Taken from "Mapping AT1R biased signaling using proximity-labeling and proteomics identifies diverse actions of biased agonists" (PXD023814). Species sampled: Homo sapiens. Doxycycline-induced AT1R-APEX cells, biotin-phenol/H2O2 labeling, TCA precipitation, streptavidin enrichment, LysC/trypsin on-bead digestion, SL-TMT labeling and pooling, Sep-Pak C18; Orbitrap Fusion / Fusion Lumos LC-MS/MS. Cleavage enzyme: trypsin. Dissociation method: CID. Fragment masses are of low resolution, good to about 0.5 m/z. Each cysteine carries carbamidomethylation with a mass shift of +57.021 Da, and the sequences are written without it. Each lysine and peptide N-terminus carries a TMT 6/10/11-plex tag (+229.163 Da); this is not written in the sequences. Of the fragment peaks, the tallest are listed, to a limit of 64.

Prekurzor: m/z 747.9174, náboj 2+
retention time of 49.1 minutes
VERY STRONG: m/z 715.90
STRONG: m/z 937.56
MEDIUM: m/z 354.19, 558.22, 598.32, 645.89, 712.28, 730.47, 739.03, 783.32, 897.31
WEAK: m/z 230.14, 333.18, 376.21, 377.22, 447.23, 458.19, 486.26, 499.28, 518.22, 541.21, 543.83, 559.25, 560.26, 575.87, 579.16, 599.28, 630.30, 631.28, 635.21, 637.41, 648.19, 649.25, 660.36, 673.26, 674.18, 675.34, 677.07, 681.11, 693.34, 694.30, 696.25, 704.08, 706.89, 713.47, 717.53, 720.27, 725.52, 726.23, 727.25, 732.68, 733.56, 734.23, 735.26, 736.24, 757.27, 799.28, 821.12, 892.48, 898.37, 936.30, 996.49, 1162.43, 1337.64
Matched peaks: 937.56 b7+; 739.03 prec-H2O++; 558.22 y4+; 712.28 b5+; 598.32 b4+; 783.32 y6+; 897.31 y7+; 559.25 y4+ 13C; 713.47 b5+ 13C; 898.37 y7+ 13C; 599.28 b4+ 13C
What it could be:
1) VAVVNPQPQQW, probability 99%
Modifications: only the fixed ones
Molecular formula: C66[13C]4H108N17[15N]O18
Bond coverage: 3 of 10
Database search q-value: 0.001
From protein: Ras-associated and pleckstrin homology domains-containing protein 1 (RAPH1, Q70E73)
Location: 1101-1111
Organism: Homo sapiens
Termini: one end was not made by the enzyme